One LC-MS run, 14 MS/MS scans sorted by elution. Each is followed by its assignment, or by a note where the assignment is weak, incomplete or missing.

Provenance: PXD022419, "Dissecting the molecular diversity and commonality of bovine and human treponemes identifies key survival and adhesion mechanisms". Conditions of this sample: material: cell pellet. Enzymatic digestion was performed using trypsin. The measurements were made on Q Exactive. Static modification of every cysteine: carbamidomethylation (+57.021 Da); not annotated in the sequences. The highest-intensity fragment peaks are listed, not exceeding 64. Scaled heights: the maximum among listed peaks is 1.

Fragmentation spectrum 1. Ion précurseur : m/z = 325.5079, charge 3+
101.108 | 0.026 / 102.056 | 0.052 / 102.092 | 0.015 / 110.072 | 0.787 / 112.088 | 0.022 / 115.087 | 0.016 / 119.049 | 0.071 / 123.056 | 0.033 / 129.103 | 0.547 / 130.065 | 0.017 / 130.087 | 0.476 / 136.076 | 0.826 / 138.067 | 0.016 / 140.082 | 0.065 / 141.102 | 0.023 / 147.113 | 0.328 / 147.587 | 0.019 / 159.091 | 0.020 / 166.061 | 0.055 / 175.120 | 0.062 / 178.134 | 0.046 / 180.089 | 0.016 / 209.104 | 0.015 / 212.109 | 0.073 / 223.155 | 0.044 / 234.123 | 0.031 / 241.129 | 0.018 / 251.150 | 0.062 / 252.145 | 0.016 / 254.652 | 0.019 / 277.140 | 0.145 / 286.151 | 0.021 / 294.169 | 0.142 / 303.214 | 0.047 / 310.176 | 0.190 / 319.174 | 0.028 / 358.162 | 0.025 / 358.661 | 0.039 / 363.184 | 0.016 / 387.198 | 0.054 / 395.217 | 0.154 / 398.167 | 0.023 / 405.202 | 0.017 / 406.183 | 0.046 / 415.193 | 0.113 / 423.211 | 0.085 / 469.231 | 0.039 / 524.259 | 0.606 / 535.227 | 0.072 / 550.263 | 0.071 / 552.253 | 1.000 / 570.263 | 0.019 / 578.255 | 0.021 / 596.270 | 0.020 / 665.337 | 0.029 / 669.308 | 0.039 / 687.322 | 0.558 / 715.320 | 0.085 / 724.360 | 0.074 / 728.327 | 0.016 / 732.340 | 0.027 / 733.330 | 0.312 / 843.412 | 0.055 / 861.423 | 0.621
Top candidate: LHREEYK
Estimated confidence: weak, 40%
Ions assigned:
101.11	immonium K
102.06	immonium E
110.07	immonium H
112.09	immonium R-NH3
129.10	y1-H2O
130.09	y1-NH3
136.08	immonium Y
147.11	y1
223.16	a2
251.15	b2
286.15	internal RE
294.17	internal HR
310.18	y2
405.20	internal HRE-H2O
415.19	internal REE
423.21	internal HRE
552.25	internal HREE
578.26	internal REEY
665.34	b5
724.36	y5
843.41	y6-H2O
861.42	y6

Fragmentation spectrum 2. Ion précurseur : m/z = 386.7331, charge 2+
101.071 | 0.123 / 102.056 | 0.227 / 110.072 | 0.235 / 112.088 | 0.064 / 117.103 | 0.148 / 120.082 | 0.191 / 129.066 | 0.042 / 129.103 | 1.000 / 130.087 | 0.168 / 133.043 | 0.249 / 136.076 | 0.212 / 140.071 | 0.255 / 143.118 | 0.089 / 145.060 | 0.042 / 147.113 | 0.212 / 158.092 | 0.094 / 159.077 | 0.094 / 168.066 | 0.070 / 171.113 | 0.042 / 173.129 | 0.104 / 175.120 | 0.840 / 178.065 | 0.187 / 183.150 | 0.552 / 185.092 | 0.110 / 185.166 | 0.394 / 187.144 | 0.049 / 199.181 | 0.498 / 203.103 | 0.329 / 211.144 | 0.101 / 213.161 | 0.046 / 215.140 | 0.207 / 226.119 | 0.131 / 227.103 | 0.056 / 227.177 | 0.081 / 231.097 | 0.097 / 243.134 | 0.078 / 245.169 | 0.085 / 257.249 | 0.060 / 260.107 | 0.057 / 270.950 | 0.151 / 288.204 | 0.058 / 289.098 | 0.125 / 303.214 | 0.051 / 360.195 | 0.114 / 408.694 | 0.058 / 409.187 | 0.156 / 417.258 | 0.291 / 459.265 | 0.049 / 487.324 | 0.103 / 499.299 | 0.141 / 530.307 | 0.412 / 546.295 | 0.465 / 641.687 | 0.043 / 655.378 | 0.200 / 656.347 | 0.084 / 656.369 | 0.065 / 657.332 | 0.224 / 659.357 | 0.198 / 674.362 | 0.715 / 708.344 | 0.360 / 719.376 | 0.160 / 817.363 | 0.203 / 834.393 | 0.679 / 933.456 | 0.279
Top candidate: none found
Part of the spectrum fits: ILVCQENKR (3+, m/z 387.22): y1 175.12, b2 227.18, y2 303.21, y3 417.26, y4 546.30, y5 674.36, y6 834.39, y7 933.46

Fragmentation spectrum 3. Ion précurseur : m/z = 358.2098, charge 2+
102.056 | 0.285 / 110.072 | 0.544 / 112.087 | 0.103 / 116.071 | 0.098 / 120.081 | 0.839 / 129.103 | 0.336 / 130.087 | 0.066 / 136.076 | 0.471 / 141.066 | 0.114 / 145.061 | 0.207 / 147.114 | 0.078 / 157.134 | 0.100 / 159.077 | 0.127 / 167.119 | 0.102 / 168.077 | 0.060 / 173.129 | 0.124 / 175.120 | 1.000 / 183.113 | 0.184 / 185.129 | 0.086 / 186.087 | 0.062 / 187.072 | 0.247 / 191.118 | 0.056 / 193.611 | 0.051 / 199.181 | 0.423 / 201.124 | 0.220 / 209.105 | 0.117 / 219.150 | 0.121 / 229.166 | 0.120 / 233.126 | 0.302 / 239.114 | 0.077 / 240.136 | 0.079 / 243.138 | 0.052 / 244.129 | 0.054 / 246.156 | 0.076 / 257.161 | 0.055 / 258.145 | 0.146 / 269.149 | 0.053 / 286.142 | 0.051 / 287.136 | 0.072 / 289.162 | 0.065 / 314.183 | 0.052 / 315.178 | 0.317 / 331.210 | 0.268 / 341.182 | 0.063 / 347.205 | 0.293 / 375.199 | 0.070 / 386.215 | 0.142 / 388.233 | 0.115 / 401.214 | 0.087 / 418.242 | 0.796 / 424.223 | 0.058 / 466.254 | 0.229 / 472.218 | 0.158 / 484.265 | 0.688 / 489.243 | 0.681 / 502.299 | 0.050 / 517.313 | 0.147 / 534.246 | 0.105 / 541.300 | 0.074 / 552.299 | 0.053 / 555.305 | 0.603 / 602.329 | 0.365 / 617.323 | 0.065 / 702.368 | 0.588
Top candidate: unassigned

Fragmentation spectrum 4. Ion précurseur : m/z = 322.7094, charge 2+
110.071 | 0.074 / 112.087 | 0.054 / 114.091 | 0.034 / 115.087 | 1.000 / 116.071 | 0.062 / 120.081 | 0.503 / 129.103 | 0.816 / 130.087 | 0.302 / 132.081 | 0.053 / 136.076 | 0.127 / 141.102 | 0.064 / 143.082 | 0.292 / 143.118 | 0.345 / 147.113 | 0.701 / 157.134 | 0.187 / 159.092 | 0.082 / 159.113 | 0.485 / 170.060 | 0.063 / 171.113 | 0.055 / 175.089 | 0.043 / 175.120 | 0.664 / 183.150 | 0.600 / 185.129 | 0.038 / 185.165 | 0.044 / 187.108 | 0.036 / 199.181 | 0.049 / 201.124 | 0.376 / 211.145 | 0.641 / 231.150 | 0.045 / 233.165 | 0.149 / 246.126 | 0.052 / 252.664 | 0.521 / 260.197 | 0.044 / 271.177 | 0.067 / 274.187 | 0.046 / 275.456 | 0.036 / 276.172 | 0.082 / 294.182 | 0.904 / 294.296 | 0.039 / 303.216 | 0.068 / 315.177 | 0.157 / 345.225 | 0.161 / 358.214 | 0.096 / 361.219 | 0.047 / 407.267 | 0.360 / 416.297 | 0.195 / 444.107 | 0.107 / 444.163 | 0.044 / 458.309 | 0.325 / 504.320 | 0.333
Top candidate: none found

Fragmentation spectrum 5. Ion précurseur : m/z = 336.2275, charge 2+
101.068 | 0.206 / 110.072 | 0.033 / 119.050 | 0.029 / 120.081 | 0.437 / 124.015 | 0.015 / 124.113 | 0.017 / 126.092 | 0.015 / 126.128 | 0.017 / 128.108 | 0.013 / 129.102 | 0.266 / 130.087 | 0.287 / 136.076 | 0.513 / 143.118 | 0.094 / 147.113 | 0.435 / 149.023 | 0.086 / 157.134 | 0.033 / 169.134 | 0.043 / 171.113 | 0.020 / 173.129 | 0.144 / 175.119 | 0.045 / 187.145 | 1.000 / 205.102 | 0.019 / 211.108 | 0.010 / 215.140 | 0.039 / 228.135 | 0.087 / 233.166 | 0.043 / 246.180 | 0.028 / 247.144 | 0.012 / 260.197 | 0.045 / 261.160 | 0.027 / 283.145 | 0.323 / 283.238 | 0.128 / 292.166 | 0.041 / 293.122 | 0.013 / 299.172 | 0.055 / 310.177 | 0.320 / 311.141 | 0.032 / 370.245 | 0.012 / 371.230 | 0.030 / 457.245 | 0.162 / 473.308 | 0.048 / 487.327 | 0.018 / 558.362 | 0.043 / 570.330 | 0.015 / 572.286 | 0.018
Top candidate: IGGIALK
Estimated confidence: weak, 60%
Ions assigned:
129.10	y1-H2O
130.09	y1-NH3
143.12	a2
147.11	y1
171.11	b2
228.14	b3
260.20	y2
558.36	y6

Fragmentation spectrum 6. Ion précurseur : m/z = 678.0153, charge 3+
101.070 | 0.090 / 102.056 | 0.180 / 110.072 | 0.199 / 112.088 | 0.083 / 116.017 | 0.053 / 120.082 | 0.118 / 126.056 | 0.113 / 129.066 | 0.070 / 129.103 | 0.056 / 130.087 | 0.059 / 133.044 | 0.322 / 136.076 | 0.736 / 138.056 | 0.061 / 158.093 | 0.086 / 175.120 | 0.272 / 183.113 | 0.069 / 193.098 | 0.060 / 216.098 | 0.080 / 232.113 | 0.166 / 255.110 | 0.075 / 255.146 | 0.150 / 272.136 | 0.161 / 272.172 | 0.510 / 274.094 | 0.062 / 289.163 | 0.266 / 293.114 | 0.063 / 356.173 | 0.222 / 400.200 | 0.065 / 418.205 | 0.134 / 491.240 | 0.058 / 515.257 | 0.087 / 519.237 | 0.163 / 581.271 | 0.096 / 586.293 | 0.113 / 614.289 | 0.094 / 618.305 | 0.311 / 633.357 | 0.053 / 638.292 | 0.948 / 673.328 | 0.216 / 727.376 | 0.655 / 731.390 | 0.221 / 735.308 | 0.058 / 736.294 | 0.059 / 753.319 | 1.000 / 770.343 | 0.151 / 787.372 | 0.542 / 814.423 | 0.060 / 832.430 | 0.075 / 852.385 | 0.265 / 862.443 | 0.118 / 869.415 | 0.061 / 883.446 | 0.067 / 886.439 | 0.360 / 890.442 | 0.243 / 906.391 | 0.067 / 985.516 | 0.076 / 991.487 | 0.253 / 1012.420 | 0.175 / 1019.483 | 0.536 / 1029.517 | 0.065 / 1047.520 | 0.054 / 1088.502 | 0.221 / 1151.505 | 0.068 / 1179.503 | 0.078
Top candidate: no reliable match

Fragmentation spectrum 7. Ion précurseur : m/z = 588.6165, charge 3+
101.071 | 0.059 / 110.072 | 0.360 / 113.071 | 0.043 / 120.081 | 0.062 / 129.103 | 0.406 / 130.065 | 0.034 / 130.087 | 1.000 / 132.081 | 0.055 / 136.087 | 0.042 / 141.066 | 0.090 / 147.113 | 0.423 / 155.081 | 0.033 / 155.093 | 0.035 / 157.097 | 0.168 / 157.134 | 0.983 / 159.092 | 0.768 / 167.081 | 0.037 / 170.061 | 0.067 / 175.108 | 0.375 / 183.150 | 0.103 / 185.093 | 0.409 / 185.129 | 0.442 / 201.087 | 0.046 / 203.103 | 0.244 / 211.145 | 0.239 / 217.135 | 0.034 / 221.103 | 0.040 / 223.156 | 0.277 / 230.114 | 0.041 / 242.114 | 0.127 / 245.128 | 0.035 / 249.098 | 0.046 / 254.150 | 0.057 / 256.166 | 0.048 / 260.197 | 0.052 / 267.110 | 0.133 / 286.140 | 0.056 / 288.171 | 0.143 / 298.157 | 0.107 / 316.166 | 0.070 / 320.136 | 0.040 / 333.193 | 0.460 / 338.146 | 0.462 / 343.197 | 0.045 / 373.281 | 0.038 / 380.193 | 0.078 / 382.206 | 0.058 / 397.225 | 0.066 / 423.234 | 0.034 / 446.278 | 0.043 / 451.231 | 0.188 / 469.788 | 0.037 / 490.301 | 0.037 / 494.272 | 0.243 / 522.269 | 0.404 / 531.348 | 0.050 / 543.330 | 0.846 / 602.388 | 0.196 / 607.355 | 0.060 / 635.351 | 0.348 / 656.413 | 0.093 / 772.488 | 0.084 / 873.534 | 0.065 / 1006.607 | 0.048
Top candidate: unknown
Part of the spectrum fits: AIAEHIPIWK (2+, m/z 589.34): y1 147.11, b2 185.13, b3 256.17, y2 333.19, y3 446.28, b5 522.27, y4 543.33, b6 635.35, y5 656.41

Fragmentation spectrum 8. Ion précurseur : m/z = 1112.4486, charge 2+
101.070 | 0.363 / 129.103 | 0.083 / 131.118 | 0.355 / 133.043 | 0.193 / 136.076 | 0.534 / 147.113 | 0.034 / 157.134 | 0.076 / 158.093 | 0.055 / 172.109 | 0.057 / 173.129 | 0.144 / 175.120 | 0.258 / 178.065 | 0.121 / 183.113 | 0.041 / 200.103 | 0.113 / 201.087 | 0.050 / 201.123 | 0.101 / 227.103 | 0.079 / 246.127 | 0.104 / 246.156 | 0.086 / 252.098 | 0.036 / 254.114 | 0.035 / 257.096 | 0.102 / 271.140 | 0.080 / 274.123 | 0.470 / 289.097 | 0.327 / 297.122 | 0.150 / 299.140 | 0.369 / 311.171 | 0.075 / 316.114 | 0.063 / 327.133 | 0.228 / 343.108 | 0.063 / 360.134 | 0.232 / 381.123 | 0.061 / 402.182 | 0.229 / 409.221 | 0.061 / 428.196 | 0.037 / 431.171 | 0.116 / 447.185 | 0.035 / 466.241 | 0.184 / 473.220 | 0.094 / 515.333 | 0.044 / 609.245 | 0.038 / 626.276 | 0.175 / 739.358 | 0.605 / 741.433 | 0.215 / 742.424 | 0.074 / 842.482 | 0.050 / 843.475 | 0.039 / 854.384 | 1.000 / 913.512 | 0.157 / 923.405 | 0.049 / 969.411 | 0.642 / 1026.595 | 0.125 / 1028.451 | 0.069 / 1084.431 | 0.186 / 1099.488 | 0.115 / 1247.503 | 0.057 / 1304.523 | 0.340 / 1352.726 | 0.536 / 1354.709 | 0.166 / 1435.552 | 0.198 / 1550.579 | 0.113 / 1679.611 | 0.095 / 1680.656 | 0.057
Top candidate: none found

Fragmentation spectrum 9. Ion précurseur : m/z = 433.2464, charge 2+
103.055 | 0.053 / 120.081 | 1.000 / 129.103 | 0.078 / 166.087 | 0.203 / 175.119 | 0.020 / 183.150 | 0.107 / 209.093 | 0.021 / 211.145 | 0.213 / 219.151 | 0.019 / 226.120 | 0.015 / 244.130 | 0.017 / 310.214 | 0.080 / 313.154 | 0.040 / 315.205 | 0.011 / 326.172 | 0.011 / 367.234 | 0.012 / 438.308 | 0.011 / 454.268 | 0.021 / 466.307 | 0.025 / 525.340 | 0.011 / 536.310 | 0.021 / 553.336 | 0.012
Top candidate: not identified

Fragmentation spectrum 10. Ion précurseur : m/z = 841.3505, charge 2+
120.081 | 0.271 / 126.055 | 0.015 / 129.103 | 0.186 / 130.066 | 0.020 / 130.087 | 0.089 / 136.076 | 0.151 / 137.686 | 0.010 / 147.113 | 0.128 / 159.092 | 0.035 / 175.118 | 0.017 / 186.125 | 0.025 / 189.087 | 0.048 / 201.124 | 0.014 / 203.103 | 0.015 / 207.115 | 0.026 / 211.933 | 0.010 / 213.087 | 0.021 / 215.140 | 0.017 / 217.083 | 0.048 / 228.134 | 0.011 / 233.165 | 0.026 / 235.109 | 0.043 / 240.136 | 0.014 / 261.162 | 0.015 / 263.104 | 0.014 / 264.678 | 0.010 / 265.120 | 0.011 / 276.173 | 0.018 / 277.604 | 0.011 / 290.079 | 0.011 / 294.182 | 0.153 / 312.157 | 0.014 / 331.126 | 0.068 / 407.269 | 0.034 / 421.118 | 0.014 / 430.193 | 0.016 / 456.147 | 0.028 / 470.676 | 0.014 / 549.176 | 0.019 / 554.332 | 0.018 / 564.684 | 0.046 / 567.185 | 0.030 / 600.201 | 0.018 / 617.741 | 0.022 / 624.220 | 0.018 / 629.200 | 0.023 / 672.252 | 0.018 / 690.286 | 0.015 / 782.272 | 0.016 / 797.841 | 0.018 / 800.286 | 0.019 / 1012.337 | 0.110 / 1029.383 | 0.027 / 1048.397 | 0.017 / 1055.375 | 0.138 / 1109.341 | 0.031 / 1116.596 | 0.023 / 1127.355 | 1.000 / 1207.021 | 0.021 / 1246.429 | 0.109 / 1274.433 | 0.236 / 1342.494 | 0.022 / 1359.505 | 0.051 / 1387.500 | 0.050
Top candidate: not identified

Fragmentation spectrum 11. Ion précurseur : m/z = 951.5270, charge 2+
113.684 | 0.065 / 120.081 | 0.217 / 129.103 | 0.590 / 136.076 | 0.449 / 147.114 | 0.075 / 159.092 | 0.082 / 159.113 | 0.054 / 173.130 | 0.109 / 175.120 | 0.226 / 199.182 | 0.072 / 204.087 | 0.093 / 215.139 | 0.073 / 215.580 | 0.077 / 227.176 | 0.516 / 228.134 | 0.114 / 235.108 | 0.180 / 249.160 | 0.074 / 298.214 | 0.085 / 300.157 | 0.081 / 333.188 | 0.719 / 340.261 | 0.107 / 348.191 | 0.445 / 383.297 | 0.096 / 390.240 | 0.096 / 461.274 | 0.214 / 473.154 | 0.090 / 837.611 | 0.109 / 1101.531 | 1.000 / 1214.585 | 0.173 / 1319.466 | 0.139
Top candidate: no peptide assigned

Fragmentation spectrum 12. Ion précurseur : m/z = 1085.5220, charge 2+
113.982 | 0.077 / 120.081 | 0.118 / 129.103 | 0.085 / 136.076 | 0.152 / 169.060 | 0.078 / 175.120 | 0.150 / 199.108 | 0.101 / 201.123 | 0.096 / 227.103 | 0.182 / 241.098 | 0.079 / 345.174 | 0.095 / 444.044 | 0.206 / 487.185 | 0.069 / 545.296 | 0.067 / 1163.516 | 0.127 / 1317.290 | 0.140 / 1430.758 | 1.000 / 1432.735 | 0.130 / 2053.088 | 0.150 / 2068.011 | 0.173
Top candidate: none found

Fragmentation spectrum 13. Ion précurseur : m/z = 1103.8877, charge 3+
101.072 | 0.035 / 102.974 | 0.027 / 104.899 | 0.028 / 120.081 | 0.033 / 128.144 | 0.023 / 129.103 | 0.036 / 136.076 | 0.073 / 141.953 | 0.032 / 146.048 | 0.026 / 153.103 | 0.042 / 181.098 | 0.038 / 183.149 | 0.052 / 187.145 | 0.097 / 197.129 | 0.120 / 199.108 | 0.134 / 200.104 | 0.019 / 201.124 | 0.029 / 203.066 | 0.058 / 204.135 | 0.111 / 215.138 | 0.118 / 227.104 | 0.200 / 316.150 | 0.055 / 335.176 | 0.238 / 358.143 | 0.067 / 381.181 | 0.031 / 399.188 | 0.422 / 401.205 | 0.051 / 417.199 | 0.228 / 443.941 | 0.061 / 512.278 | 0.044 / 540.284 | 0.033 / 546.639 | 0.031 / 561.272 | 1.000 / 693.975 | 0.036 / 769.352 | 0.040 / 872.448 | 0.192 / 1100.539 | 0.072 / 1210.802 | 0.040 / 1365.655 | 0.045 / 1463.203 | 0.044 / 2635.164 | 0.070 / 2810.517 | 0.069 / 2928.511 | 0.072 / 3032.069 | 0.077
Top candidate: no peptide assigned

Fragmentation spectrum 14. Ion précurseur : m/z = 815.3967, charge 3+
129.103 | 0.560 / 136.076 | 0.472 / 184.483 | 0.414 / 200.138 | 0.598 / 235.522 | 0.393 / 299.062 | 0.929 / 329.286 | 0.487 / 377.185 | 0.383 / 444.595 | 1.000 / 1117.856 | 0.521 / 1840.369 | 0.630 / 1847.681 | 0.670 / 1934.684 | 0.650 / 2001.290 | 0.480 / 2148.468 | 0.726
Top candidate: none found